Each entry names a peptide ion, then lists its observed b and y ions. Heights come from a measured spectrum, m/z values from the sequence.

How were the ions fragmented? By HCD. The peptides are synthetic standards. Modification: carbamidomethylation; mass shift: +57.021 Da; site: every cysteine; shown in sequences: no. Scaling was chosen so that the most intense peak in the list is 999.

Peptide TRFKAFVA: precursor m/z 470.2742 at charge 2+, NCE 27
189.123 300 = y2
258.156 70 = b2
302.682 20 = b5^2
336.192 30 = y3
376.216 370 = b6^2
405.224 30 = b3
419.750 20 = y7^2
425.750 999 = b7^2
533.319 230 = b4
604.357 310 = b5
682.392 20 = y6
751.425 539 = b6
850.493 10 = b7

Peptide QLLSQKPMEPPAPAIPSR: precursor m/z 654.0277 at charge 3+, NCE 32
175.119 100 = y1
242.150 160 = b2
320.692 370 = y6^2
355.234 80 = b3
359.204 230 = y3
404.737 110 = y8^2
453.264 999 = y9^2
472.288 70 = y4
543.325 100 = y5
570.325 40 = b5
576.808 20 = b10^2
625.334 20 = b11^2
631.832 10 = y12^2
640.378 809 = y6
695.879 40 = y13^2
709.379 20 = b13^2
711.415 150 = y7
803.424 70 = y15^2
808.468 480 = y8
849.966 40 = b16^2
859.967 60 = y16^2
905.520 360 = y9
916.509 20 = y17^2
1034.563 20 = y10
1055.555 60 = b9
1165.603 20 = y11
1262.656 170 = y12

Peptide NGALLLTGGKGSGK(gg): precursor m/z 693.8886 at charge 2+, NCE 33
172.072 260 = b2
243.109 999 = b3
261.156 70 = y1
318.177 70 = y2
356.193 480 = b4
405.209 50 = y3
462.231 130 = y4
469.277 150 = b5
582.361 20 = b6
590.326 130 = y5
636.867 20 = y13^2
647.347 180 = y6
683.409 20 = b7
704.369 569 = y7
805.416 909 = y8
918.500 829 = y9
1031.584 500 = y10
1144.668 190 = y11

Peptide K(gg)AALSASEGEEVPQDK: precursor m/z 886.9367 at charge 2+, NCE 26
147.113 20 = y1
262.140 50 = y2
314.182 170 = b2
385.219 230 = b3
390.198 20 = y3
487.251 999 = y4
498.303 280 = b4
585.336 90 = b5
586.320 110 = y5
656.373 140 = b6
715.362 60 = y6
743.405 50 = b7
813.884 10 = b15^2
844.405 30 = y7
872.447 80 = b8
901.426 140 = y8
929.469 20 = b9
1030.469 70 = y9
1058.511 40 = b10
1117.501 190 = y10
1187.554 90 = b11
1188.538 210 = y11
1275.570 410 = y12
1286.622 539 = b12
1388.654 170 = y13
1459.691 240 = y14
1511.734 10 = b14
1530.728 30 = y15
1626.761 10 = b15

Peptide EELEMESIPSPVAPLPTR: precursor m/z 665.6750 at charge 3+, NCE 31
175.119 40 = y1
259.092 230 = b2
292.182 130 = y5^2
327.700 90 = y6^2
372.177 130 = b3
373.219 180 = y3
425.761 709 = y8^2
469.277 60 = y9^2
486.303 50 = y4
501.219 130 = b4
517.803 200 = y10^2
574.345 20 = y11^2
583.356 999 = y5
632.260 100 = b5
654.393 589 = y6
753.462 160 = y7
761.302 50 = b6
848.334 100 = b7
850.515 579 = y8
933.487 20 = y17^2
937.547 210 = y9
961.418 50 = b8
1034.599 699 = y10

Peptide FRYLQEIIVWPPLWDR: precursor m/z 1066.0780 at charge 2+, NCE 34
175.119 999 = y1
304.177 140 = b2
686.362 90 = y5
723.401 190 = b11^2
783.415 739 = y6
837.425 230 = b6
950.509 120 = b7
969.494 360 = y7
1063.594 120 = b8
1068.562 250 = y8
1162.662 270 = b9
1181.647 280 = y9
1294.731 230 = y10
1348.741 480 = b10
1423.773 110 = y11
1551.832 210 = y12
1827.979 170 = y14
1957.037 170 = b15

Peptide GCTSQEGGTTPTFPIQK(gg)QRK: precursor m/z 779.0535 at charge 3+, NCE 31
218.059 330 = b2
319.107 60 = b3
431.272 80 = y3
506.307 270 = y7^2
579.841 130 = y8^2
673.410 130 = y4
678.891 859 = y10^2
729.415 230 = y11^2
779.939 80 = y12^2
801.469 210 = y5
808.449 180 = y13^2
836.960 879 = y14^2
901.481 490 = y15^2
914.553 60 = y6
965.511 180 = y16^2
1009.027 330 = y17^2
1011.606 999 = y7
1059.551 210 = y18^2
1158.674 220 = y8
1259.722 70 = y9
1356.775 689 = y10
1457.822 90 = y11

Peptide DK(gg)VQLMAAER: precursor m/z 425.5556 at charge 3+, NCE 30
175.119 200 = y1
223.622 10 = y4^2
289.142 20 = y5^2
293.153 30 = b4^2
304.162 70 = y2
358.172 140 = b2
375.199 270 = y3
446.236 999 = y4
457.241 120 = b3
577.276 460 = y5
585.299 130 = b4
690.360 160 = y6
698.383 160 = b5
818.419 20 = y7
829.424 10 = b6

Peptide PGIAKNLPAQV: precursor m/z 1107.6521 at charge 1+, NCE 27
155.081 20 = b2
268.166 60 = b3
339.203 110 = b4
414.235 120 = y4
467.298 180 = b5
527.319 70 = y5
581.341 90 = b6
641.362 30 = y6
694.425 999 = b7
769.457 60 = y7
791.477 30 = b8
840.494 40 = y8
862.515 80 = b9
990.573 180 = b10
1010.599 20 = y10

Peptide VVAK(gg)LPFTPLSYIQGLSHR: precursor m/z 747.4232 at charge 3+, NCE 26
175.119 20 = y1
199.144 140 = b2
270.181 50 = b3
312.178 10 = y2
349.191 20 = y6^2
399.210 40 = y3
405.733 10 = y7^2
487.264 10 = y8^2
512.319 140 = b4
530.780 20 = y9^2
569.315 110 = y5
625.403 320 = b5
634.374 10 = b11^2
635.849 170 = y11^2
686.373 80 = y12^2
697.374 160 = y6
715.906 10 = b12^2
759.907 20 = y13^2
808.433 999 = y14^2
810.458 70 = y7
864.988 500 = b15^2
869.524 20 = b7
970.572 50 = b8
973.521 50 = y8
986.044 100 = y16^2
1021.563 270 = y17^2
1060.553 60 = y9
1173.637 20 = y10
1270.690 80 = y11
1371.738 10 = y12
1615.859 20 = y14

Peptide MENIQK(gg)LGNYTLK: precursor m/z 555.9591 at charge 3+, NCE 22
147.113 90 = y1
260.197 60 = y2
261.090 300 = b2
375.133 130 = b3
429.711 170 = b6^2
486.253 90 = b7^2
488.217 230 = b4
525.801 430 = y8^2
589.830 180 = y9^2
616.276 190 = b5
638.351 100 = y5
646.372 100 = y10^2
695.372 999 = y6
703.394 739 = y11^2
767.915 519 = y12^2
808.456 400 = y7
858.414 120 = b6